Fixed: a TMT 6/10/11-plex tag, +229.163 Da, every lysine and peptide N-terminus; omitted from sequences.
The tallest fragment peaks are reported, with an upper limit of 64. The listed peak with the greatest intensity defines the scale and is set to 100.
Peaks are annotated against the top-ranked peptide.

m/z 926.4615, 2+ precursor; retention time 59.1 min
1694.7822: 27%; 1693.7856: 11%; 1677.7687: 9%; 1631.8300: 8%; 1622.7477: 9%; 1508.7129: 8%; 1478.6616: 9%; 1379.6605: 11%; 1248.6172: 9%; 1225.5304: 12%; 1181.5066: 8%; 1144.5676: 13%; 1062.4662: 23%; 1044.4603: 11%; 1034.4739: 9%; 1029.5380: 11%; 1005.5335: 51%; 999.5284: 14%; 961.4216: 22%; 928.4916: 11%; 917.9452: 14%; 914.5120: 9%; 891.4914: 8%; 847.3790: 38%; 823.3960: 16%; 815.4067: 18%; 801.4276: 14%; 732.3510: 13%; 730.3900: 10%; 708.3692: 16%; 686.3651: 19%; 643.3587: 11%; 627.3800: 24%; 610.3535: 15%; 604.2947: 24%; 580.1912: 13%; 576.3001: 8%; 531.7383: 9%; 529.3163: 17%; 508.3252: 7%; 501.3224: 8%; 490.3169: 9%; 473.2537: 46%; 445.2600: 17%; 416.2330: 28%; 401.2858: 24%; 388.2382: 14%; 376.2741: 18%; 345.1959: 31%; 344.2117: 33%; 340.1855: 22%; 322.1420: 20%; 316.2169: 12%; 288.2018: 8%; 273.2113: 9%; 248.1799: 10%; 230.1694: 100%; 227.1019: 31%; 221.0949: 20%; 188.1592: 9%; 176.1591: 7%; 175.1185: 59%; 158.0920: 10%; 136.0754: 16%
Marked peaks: 175.1185 -> y1 | 288.2018 -> y2 | 401.2858 -> y3 | 627.3800 -> y5 | 891.4914 -> y7 | 1005.5335 -> y8 | 1248.6172 -> y10 | 1379.6605 -> y11 | 1508.7129 -> y12 | 344.2117 -> b1 | 473.2537 -> b2 | 604.2947 -> b3 | 732.3510 -> b4 | 847.3790 -> b5 | 961.4216 -> b6 | 1062.4662 -> b7 | 1225.5304 -> b8 | 158.0920 -> y1-NH3 | 610.3535 -> y5-NH3 | 1044.4603 -> b7-H2O | 316.2169 -> a1 | 445.2600 -> a2 | 576.3001 -> a3 | 1034.4739 -> a7 | 917.9452 -> prec-NH3²⁺ | 227.1019 -> internal-PE | 340.1855 -> internal-PEI | 136.0754 -> immonium Y | 230.1694 -> tag ion
Candidate peptides: {"NEMQDNTYPEILR": "near certain, 99%"}
Calculated mass: 1850.9036 Da; Matched intensity: 59%; Bonds covered: 11 of 12; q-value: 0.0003; From protein: ATP-dependent RNA helicase DHX15 homolog (Dhx15, Q7K3M5); Position in protein: 425-437; Species: Drosophila melanogaster; Neutral mass: 1850.908 Da; Order not fixed by the main ion series: P9-E10

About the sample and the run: The sample originates from Drosophila melanogaster. Peptides were generated by digestion with trypsin. How were the spectra acquired? On Orbitrap Fusion, using HCD.